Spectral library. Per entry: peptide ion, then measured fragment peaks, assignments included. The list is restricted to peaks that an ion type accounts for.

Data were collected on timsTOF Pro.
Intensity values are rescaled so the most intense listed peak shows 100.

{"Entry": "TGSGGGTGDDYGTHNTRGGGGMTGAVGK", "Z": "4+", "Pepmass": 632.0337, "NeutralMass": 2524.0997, "mz": [303.128, 303.201, 342.139, 360.152, 467.239, 500.209, 557.230, 574.276, 574.798, 612.619, 627.529, 627.778, 669.970, 672.260, 700.347, 703.649, 722.658, 741.668, 750.869, 760.676, 761.007, 779.385, 789.683, 808.690, 860.914, 918.424], "y": [13, 16, 12, 12, 10, 22, 14, 38, 8, 17, 78, 86, 39, 12, 22, 27, 31, 16, 18, 45, 100, 34, 45, 29, 20, 13], "label": ["b4", "y3", "b5-H2O", "b5", "y15^3", "b7-H2O", "b8-H2O", "y18^3", "y13^2", "y19^3", "p-H2O^4", "p-NH3^4", "y21^3", "b9-H2O", "y15^2", "y22^3", "y23^3", "y24^3", "y16^2", "y25^3", "y25^3+i", "y17^2", "y26^3", "y27^3", "y18^2", "y19^2"]}
Certainty: very strong, 99%

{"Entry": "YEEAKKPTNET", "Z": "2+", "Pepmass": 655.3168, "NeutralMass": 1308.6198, "mz": [257.195, 265.117, 293.113, 346.118, 404.138, 422.158, 464.191, 500.258, 509.266, 522.748, 531.267, 561.253, 564.784, 573.779, 587.284, 595.783, 596.286, 621.286, 646.315, 689.349, 1017.504], "y": [14, 97, 100, 18, 32, 59, 15, 29, 19, 22, 19, 86, 32, 15, 44, 28, 28, 20, 40, 38, 13], "label": ["internal KK", "a2", "b2", "y3-NH3", "b3-H2O", "b3", "y4", "y9-H2O^2", "y9^2", "b9-NH3^2", "b9^2", "y5", "y10-H2O^2", "y10^2", "b10-NH3^2", "b10^2", "b10^2+i", "b5", "p-H2O^2", "y6", "y9"]}
Certainty: very strong, 99%

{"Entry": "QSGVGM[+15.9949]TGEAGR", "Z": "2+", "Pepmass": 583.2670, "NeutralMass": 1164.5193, "mz": [273.117, 372.187, 412.182, 489.242, 519.239, 572.280, 574.260, 574.761, 590.291, 673.328, 730.346, 737.323, 794.339, 886.440], "y": [20, 24, 45, 69, 22, 45, 72, 88, 75, 22, 100, 48, 93, 15], "label": ["b3", "b4", "b5-NH3", "y5", "y11^2", "y6-H2O", "p-H2O^2", "p-NH3^2", "y6", "y7-CH4SO", "y8-CH4SO", "y7", "y8", "y10-CH4SO"]}
Certainty: very strong, 99%

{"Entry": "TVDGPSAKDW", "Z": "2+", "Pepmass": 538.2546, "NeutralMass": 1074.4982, "mz": [205.100, 313.149, 316.149, 448.216, 519.256, 703.340, 875.388], "y": [12, 14, 23, 57, 16, 33, 100], "label": ["y1", "internal GPSA", "b3", "y3", "y4", "y6", "y8"]}
Certainty: very strong, 99%